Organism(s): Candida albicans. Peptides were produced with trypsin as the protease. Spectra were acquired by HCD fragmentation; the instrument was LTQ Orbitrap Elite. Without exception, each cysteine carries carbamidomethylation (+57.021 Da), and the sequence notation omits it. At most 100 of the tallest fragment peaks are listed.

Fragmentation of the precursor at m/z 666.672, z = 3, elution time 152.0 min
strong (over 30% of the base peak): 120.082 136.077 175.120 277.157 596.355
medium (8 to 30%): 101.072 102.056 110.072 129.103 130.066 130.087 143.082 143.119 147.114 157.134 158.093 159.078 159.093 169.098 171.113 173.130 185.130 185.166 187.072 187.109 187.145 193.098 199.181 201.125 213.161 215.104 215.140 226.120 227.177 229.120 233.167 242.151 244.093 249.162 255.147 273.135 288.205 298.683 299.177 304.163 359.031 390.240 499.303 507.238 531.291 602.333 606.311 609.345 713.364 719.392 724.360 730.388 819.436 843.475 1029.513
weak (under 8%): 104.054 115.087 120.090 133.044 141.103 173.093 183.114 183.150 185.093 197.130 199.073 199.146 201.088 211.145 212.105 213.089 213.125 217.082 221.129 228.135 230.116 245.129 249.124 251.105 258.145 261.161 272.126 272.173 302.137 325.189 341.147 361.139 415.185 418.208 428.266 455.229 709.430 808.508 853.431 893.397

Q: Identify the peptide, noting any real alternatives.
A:
* FTTEAEVDYVIQAINER	high, 99%

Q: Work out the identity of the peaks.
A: 101.07 is Imm-Q, 102.06 is Imm-E, 120.08 is Imm-F, 136.08 is Imm-Y, 158.09 is y1-17, 175.12 is y1, 221.13 is a2, 249.12 is b2, 302.14 is internal-TEA, 304.16 is y2, 415.19 is internal-AEVD, 418.21 is y3, 531.29 is y4, 602.33 is y5, 713.36 is y6-17, 730.39 is y6, 843.48 is y7, 893.40 is b8

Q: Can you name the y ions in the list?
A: y1, y2, y3, y4, y5, y6 and y7.